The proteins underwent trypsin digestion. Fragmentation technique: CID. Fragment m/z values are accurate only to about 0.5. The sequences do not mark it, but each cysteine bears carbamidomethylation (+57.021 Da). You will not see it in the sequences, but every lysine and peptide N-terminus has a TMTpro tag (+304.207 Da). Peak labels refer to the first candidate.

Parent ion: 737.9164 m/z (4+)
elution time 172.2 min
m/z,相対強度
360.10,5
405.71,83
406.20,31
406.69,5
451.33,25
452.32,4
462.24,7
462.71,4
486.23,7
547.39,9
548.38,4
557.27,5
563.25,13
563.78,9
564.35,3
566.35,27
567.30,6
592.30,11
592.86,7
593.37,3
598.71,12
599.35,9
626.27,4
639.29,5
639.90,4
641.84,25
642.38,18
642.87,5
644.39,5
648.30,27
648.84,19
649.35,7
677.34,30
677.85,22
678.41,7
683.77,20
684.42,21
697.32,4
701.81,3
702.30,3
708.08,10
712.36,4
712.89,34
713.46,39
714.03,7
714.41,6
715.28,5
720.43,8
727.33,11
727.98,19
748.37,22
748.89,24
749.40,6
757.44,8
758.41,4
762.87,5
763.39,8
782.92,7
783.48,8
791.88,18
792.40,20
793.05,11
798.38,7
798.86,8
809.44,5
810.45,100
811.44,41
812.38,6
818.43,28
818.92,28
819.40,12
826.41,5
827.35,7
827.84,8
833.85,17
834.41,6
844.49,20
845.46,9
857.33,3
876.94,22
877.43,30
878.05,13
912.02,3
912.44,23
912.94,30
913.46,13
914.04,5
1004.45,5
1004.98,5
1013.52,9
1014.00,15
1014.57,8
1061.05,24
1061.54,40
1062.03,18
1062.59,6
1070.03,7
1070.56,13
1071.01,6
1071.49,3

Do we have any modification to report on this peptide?
Negative.

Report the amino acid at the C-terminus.
The residue is lysine (K).

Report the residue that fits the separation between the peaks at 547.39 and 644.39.
Taking the difference yields 97.00, in agreement with proline (P), residue mass 97.05.

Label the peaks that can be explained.
810.45 is y4 | 405.71 is y4^2 | 811.44 is y4+i | 713.46 is y3 | 712.89 is b11^2 | 566.35 is y2 | 451.33 is y1 | 912.44 is b16^2 | 748.37 is b12^2 | 876.94 is b15^2 | 844.49 is b5 | 791.88 is b13^2 | 1070.56 is b7 or b19^2 | 727.33 is y11^2 | 845.46 is b5+i | 1013.52 is b18^2 | 547.39 is b2 | 763.39 is y12^2 | 757.44 is b4 | 567.30 is y2+i | 644.39 is b3 | 758.41 is b4+i | 452.32 is y1+i

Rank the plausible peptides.
1) IEPLSPELVAAASAVADSLPFDK, 0.99

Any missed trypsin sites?
Missed sites: 0.

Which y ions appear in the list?
y1, y2, y3, y4, y11 and y12.

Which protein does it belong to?
Small ribosomal subunit protein mS31 (MRPS31, Q92665), residues 148 to 170.